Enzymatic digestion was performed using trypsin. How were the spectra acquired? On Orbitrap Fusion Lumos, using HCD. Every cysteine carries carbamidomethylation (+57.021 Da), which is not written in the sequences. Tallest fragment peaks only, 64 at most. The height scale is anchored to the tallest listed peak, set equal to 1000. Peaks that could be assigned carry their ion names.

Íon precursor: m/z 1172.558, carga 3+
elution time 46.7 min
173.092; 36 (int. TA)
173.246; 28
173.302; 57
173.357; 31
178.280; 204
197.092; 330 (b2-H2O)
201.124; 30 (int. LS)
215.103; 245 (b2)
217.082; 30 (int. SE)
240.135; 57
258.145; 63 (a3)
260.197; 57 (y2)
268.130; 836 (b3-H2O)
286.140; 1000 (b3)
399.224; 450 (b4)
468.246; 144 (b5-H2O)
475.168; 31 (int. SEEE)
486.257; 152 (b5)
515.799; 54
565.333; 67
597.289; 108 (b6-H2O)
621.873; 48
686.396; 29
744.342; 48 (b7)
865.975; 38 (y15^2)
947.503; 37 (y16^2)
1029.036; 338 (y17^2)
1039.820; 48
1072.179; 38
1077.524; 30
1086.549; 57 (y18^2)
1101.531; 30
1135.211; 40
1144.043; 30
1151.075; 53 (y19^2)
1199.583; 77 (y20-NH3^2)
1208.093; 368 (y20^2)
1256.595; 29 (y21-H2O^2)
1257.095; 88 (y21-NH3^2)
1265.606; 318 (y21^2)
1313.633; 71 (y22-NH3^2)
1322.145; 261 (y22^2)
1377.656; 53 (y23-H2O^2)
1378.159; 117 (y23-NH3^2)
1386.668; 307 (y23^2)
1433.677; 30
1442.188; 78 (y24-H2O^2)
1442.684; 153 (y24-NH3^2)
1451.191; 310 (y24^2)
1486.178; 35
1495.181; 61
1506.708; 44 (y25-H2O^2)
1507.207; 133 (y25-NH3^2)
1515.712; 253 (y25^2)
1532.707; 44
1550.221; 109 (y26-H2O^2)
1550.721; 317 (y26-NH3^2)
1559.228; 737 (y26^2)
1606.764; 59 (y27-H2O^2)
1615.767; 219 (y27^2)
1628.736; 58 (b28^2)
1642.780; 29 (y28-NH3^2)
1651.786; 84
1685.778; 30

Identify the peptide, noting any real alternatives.
(ac)-ATALSEEELDNEDYYSLLNVRREASSEELK
Estimated confidence: 99%

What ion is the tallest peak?
m/z 286.140 is labelled b3, which refers to the first 3 residues (ATA), charge 1+.